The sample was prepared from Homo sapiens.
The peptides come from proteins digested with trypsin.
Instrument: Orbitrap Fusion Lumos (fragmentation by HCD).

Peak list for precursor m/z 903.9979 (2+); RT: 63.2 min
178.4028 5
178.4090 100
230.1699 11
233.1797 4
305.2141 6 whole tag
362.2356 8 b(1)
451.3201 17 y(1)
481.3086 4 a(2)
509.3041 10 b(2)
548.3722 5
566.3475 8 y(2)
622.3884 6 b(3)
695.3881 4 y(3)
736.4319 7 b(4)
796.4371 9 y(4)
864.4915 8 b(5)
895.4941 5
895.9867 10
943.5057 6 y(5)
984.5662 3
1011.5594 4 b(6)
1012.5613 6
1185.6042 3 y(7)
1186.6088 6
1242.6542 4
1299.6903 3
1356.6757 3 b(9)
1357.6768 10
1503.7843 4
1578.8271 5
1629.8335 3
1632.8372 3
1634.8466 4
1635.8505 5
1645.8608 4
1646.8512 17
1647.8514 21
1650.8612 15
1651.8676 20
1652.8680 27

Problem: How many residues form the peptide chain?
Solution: 10 residues long.

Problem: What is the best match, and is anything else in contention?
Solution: (tmtpro)-GFLNQFTEDK(tmtpro)
How sure: almost certain, 99%

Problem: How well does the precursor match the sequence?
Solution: A theoretical m/z of 903.9977 puts the error at +0.2 ppm.